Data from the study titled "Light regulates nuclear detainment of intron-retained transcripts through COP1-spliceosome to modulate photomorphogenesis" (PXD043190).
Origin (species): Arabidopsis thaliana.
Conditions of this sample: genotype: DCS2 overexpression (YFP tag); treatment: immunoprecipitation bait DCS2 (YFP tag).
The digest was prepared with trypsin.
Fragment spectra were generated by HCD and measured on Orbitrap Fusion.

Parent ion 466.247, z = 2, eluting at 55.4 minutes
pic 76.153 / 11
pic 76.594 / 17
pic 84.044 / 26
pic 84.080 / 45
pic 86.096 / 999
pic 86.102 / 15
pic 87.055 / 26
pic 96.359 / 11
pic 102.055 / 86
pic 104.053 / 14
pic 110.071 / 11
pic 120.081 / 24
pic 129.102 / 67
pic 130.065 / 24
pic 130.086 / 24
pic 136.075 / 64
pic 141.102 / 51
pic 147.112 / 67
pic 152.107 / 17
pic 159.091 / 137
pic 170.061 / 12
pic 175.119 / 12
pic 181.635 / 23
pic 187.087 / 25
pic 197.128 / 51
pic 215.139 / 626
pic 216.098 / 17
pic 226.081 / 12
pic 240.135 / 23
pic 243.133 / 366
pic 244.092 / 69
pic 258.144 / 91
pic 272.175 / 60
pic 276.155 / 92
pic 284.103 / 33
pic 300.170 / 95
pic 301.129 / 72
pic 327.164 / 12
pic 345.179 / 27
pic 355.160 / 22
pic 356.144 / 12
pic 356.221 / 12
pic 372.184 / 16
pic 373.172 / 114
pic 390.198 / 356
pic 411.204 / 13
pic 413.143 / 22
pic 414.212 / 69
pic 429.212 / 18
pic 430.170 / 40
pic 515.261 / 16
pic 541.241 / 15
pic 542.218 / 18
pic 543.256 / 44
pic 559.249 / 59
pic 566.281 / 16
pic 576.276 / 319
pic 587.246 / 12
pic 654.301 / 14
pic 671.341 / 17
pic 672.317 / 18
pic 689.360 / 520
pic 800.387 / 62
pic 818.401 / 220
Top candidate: LELWNEK
Match confidence: secure
Next best: none found
Chemical formula: C43H66N10O13; Monoisotopic mass: 930.4811 Da; Bonds covered: 6 of 6; Observed mass: 930.479 Da; Termini: one end was not made by the enzyme
Marked peaks: 84.04 -> imm E-H2O, 84.08 -> imm K-NH3, 86.10 -> imm L/I, 87.06 -> imm N, 102.06 -> imm E, 129.10 -> y1-H2O, 130.09 -> y1-NH3, 147.11 -> y1, 159.09 -> imm W, 215.14 -> a2, 216.10 -> internal NE-CO, 226.08 -> internal NE-H2O, 243.13 -> b2, 244.09 -> internal NE, 258.14 -> y2-H2O, 272.18 -> internal LW-CO, 276.16 -> y2, 300.17 -> internal LW, 301.13 -> internal WN, 356.22 -> b3, 372.18 -> y3-H2O, 373.17 -> y3-NH3, 390.20 -> y3, 411.20 -> internal ELW-H2O, 414.21 -> internal LWN, 429.21 -> internal ELW, 430.17 -> internal WNE, 543.26 -> internal ELWN, 559.25 -> y4-NH3, 576.28 -> y4, 689.36 -> y5, 800.39 -> y6-H2O, 818.40 -> y6